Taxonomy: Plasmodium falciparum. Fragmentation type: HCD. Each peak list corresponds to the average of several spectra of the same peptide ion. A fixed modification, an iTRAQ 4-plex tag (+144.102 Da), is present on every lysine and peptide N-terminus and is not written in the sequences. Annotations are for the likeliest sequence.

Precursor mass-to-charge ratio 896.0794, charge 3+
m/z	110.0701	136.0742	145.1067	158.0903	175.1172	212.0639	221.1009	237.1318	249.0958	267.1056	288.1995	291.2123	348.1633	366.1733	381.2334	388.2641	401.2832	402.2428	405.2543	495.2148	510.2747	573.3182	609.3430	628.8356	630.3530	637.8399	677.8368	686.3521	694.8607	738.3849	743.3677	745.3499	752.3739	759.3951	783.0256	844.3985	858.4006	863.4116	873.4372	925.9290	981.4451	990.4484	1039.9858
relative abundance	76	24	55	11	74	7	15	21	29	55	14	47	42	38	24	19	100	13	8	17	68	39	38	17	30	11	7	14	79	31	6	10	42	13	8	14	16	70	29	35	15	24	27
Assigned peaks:
mz,ion
175.1172,y1 +R
288.1995,y2 +I
401.2832,y3 +I
630.3530,y5 +ND
759.3951,y6 +E
873.4372,y7 +N
573.3182,y8(2+) +K
637.8399,y9(2+) +E
694.8607,y10(2+) +N
752.3739,y11(2+) +D
381.2334,b2 +VH
510.2747,b3 +E
609.3430,b4 +V
738.3849,b5 +E
158.0903,y1-NH3
628.8356,y9-H2O(2+)
686.3521,y10-NH3(2+)
743.3677,y11-H2O(2+)
844.3985,y13-H3PO4(2+)
925.9290,y14-H3PO4(2+)
990.4484,y15-H3PO4(2+)
1039.9858,y16-H3PO4(2+)
858.4006,b12-H3PO4(2+)
863.4116,parent-H3PO4(3+)
249.0958,int(HE-H2O)
267.1056,int(HE)
348.1633,int(HEV-H2O)
366.1733,int(HEV)
402.2428,int(EK)
495.2148,int(HEVE)
110.0701,imm(H)
136.0742,imm(Y)
145.1067,intact tag
Top candidate: VHEVEYS(ph)DDNEKNENDIIR
Certainty: secure, 99%
Next best: none in contention
Mods: phosphorylation on S7
Elemental formula: C104[13C]6H173N30[15N]2O44P
Theoretical neutral mass: 2685.2163 Da
Residues whose order the peaks leave open: V1-H2, Y6-D8, N15-D16